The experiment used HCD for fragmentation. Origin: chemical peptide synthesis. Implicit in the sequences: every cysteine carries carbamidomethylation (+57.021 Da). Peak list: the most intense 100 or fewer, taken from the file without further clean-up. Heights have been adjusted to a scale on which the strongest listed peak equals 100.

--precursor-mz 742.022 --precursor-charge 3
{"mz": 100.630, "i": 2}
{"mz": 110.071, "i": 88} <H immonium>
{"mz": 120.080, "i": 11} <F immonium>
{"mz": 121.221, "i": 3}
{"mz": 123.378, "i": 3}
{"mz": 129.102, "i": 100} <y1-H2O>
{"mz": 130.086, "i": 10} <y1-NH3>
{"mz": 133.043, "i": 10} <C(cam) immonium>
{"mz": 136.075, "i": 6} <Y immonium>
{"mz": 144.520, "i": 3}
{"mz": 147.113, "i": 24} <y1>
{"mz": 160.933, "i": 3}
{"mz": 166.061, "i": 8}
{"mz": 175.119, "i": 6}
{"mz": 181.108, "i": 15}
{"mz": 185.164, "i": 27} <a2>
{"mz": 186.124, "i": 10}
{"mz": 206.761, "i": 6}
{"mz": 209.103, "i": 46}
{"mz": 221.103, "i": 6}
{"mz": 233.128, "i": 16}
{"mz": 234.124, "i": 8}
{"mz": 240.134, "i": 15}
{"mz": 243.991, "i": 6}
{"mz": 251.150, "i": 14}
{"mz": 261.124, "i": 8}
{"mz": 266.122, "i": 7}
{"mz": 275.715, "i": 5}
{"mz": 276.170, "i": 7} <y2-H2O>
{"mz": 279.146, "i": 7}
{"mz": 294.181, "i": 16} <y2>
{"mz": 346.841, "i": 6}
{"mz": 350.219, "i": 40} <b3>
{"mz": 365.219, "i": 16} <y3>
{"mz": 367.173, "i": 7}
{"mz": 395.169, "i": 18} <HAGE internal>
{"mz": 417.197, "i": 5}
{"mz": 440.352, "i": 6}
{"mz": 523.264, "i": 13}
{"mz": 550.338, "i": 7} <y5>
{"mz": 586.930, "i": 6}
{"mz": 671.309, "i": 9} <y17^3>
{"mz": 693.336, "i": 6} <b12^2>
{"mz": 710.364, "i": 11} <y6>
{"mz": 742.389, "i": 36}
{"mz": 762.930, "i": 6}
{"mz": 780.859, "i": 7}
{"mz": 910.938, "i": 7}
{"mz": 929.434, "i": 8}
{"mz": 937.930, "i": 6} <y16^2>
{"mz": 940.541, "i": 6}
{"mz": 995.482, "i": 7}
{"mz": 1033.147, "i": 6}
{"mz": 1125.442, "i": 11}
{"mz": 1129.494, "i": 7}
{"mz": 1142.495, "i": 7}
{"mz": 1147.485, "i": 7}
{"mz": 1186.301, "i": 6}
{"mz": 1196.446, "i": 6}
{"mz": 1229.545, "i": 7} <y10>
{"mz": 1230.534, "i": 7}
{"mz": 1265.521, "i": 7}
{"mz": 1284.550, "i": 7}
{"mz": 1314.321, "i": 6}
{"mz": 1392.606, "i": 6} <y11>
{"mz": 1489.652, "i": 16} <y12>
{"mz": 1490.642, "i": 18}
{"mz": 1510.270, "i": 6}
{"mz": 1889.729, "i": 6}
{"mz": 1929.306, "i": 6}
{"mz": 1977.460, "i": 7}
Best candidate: VIHAGEKPYTCEECGKAFK 99%
PTMs: only the fixed ones | Observed mass: 2223.044 Da | Stretches of unproven order: V1-I2, A4-K7, T10-E12, G15-K16